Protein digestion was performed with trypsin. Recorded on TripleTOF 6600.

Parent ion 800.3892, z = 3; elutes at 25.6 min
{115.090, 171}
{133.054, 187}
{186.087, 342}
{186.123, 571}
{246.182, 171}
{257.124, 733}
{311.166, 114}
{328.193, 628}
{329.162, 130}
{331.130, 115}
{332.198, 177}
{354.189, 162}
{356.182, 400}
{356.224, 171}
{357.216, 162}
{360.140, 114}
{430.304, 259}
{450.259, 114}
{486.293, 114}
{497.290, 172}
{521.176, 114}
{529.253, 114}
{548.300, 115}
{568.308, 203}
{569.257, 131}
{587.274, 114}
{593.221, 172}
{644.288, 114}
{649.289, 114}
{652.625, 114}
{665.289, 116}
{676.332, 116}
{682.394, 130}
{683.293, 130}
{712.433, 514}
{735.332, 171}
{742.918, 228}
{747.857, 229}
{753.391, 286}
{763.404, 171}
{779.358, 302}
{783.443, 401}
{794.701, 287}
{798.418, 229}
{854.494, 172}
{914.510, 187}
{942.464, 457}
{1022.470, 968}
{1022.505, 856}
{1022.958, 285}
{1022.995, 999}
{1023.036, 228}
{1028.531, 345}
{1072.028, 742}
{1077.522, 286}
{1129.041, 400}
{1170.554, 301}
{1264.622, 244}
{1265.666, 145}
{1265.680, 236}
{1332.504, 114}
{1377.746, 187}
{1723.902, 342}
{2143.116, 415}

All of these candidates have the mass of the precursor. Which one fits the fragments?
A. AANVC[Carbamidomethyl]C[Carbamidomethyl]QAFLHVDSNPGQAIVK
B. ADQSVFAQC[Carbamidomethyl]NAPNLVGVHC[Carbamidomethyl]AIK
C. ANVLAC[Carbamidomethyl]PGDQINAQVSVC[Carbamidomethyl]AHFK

Candidate A: AANVC[Carbamidomethyl]C[Carbamidomethyl]QAFLHVDSNPGQAIVK. The number of matched b and y ions is 12 for A, 0 for B and 1 for C.

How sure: 0.99
Ion assignments: 1022.505: y(18)++; 1072.028: y(19)++; 257.124: b(3); 712.433: y(7); 942.464: y(17)++; 1129.041: y(20)++; 1028.531: y(10); 1723.902: y(16); 794.701: prec-NH3+++; 430.304: y(4); 798.418: y(15)++; 1377.746: y(13); 332.198: internal-AFL; 246.182: y(2); 735.332: b(13)-NH3++